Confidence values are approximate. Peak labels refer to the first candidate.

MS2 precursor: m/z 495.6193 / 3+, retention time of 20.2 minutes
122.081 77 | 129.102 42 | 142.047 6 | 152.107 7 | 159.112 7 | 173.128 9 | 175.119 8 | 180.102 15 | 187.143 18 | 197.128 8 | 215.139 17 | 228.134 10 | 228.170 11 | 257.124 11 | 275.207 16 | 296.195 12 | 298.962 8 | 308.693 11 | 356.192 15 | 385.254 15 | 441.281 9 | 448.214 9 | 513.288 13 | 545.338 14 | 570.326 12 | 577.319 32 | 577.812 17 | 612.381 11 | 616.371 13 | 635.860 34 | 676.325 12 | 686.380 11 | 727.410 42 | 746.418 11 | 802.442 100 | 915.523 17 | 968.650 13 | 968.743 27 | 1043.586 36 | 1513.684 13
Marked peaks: 275.207 (y2) | 545.338 (y5) | 616.371 (y6) | 308.693 (y6(2+)) | 802.442 (y8) | 915.523 (y9) | 1043.586 (y10) | 635.860 (y12(2+)) | 686.380 (y13(2+)) | 215.139 (b2) | 570.326 (b5) | 129.102 (y1-H2O) | 727.410 (y7-H2O) | 513.288 (y10-H2O(2+)) | 577.319 (y11-H2O(2+)) | 577.812 (y11-NH3(2+)) | 197.128 (b2-H2O) | 296.195 (b3-H2O) | 187.143 (a2) | 228.134 (int VQ) | 228.170 (int VK) | 257.124 (int QQ) | 356.192 (int VQQ)
Leading candidate: LTVQQIGEAGNVKK
Posterior probability: 99%
Also possible: none
Molecular formula: C64H113N19O21 | Precursor mass error: +0.2 ppm | Intensity explained: 67% | Bonds covered: 8 of 13 | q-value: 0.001 | Source protein: non-specific serine/threonine protein kinase (SS50377_12963, V6LRX2) | Neutral mass: 1483.836 Da | Residues the ladder does not order: V3-Q4, G7-E8, G10-V12

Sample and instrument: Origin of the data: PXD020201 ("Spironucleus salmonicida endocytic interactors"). The sample under study is from Spironucleus salmonicida. Experimental condition: extract: native anti-HA co-immunoprecipitation eluate. Digestion: trypsin. Tandem mass spectra were obtained on Orbitrap Fusion Lumos.